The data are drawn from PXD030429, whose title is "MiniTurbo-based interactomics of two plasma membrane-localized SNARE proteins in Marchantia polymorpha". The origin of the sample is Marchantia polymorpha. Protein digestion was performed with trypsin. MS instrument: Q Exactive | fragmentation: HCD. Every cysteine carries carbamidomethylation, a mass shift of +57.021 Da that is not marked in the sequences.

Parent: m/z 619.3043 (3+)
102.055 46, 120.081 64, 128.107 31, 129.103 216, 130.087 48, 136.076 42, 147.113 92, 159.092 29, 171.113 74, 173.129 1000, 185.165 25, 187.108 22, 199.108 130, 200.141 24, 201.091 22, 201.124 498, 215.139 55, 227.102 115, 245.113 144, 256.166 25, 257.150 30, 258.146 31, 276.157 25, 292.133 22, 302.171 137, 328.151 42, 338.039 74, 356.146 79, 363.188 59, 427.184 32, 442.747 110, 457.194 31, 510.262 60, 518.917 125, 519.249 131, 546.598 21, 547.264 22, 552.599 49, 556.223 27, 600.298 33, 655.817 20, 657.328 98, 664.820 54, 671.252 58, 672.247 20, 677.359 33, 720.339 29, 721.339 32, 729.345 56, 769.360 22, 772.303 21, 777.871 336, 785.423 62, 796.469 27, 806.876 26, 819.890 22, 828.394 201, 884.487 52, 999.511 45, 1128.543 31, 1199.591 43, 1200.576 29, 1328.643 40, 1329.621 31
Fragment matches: 147.113 y1; 276.157 y2; 363.188 y3; 510.262 y4; 657.328 y5; 785.423 y6; 884.487 y7; 442.747 y7^2+; 999.511 y8; 1128.543 y9; 1328.643 y11; 664.820 y11^2+; 729.345 y12^2+; 777.871 y13^2+; 518.917 y13^3+; 828.394 y14^2+; 552.599 y14^3+; 201.124 b2; 302.171 b3; 1199.591 b11; 600.298 b11^2+; 129.103 y1-H2O; 130.087 y1-NH3; 258.146 y2-H2O; 655.817 y11-H2O^2+; 720.339 y12-H2O^2+; 769.360 y13-NH3^2+; 819.890 y14-NH3^2+; 1329.621 b12-NH3; 173.129 a2; 171.113 int. TP-CO; 199.108 int. TP; 215.139 int. IT; 227.102 int. PE; 328.151 int. TPE; 356.146 int. PEE; 427.184 int. PEEA; 457.194 int. TPEE; 556.223 int. PEEAE; 671.252 int. PEEAED; 102.055 imm. E; 120.081 imm. F; 519.249 y13^3+ iso1
Call: SITPEEAEDVKFFSEK
Chance of being right: 99%
Modified residues: none | Calculated monoisotopic mass: 1854.8887 Da | Precursor mass error: +1.3 ppm | Matched intensity: 86% | Bond coverage: 13 of 15 | From protein: Uncharacterized protein (AXG93_815s1620, A0A176W0C1) | Protein's organism: Marchantia polymorpha | Observed mass: 1854.891 Da | Residues the ladder does not order: S1-I2, E6-A7